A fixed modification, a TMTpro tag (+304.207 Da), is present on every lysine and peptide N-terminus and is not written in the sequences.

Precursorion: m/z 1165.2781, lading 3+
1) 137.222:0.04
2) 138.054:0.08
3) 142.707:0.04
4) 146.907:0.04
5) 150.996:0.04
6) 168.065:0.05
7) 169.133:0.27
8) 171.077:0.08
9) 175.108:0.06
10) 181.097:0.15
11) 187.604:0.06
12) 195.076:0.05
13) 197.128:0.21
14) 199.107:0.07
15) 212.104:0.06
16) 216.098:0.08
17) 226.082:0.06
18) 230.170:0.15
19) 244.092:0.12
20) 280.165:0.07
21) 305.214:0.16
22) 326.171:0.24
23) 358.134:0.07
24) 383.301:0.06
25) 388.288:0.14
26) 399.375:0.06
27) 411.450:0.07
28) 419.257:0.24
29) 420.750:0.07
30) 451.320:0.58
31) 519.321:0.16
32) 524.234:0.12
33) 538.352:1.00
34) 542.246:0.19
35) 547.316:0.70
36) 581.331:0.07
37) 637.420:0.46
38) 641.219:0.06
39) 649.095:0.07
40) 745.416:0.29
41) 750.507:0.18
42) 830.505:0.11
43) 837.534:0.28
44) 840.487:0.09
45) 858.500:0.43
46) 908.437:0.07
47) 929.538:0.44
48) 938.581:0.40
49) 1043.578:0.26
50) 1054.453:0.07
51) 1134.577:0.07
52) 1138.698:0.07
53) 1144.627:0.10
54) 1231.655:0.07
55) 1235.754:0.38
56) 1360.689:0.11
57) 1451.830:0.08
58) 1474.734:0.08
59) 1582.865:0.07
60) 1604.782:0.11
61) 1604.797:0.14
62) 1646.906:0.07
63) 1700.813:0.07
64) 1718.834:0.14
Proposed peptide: NQPTLANTSENENPVETDPTVTSLVSK
Match confidence: 99%
Mods: only the fixed ones
Precursor error: +1.3 ppm
Intensity explained: 75%
Bonds covered: 18 of 26
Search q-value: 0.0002
Organism: Mus musculus
Residues the ladder does not order: P3-T4, E10-N11, E12-E16, T17-D18, T20-V21
Labelled peaks:
int(PV-CO): 169.133
int(PT-H2O): 181.097
int(PV): 197.128
int(PT): 199.107
int(NP): 212.104
int(NT): 216.098
int(EN-H2O): 226.082
int(EN): 244.092
tag ion: 305.214
int(PVE): 326.171
int(NEN): 358.134
b1: 419.257
y1: 451.320
y2: 538.352
int(PVETD): 542.246
b2: 547.316
y3: 637.420
b4: 745.416
y4: 750.507
a5: 830.505
y5: 837.534
b5: 858.500
b6: 929.538
y6: 938.581
b7: 1043.578
y8: 1138.698
b8: 1144.627
b9: 1231.655
y9: 1235.754
y11: 1451.830
b11: 1474.734
b13-NH3: 1700.813

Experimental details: Biological source: Mus musculus. Digested with trypsin. The instrument in this experiment was Orbitrap Fusion Lumos.